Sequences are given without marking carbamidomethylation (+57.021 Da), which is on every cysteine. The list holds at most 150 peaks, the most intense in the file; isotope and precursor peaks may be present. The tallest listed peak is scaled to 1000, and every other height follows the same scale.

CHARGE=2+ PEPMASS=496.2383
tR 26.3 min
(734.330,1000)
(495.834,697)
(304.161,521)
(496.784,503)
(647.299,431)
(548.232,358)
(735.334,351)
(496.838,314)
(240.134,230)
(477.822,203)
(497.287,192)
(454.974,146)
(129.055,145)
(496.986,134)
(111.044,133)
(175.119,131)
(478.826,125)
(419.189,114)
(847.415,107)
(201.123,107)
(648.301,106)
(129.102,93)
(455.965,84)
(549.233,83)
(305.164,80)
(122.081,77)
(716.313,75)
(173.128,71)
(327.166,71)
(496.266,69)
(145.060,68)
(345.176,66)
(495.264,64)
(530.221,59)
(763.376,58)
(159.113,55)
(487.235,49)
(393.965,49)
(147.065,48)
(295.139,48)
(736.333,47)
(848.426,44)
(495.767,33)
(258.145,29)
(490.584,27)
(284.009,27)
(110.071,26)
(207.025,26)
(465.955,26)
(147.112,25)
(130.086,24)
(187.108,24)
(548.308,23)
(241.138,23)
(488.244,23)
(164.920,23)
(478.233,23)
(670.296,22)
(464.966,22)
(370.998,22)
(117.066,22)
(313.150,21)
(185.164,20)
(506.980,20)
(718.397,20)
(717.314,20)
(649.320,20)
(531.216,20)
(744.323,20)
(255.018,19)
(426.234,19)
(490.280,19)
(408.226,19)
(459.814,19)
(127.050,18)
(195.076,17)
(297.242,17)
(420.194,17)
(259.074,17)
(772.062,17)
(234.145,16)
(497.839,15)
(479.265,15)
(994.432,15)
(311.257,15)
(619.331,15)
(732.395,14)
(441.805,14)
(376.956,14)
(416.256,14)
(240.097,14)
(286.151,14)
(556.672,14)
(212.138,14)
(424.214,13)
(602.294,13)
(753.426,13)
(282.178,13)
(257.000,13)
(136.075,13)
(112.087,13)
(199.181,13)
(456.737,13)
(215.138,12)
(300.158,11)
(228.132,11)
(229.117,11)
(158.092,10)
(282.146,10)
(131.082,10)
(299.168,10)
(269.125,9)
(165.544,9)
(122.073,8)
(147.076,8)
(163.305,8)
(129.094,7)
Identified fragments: 175.119 (y1); 304.161 (y2); 419.189 (y3); 548.232 (y4); 647.299 (y5); 734.330 (y6); 847.415 (y7); 424.214 (y7++); 145.060 (b2); 258.145 (b3); 345.176 (b4); 158.092 (y1-NH3); 286.151 (y2-H2O); 530.221 (y4-H2O); 127.050 (b2-H2O); 240.134 (b3-H2O); 327.166 (b4-H2O); 426.234 (b5-H2O); 117.066 (a2); 487.235 (p-H2O++); 159.113 (SV-CO internal); 173.128 (SL-CO internal); 187.108 (SV internal); 201.123 (SL internal); 229.117 (VE internal); 112.087 (imm(R-NH3)); 241.138 (b3-H2O 13C); 305.164 (y2 13C); 420.194 (y3 13C); 549.233 (y4 13C); 648.301 (y5 13C); 735.334 (y6 13C); 736.333 (y6 13C2); 848.426 (y7 13C)
Possible peptides:
* GSLSVEDER (99%)
Molecular formula: C39H66N12O18; Residues whose order the peaks leave open: G1-S2

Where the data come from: Sampled organism(s): Homo sapiens. Digest: trypsin. Note that fragmentation was by HCD.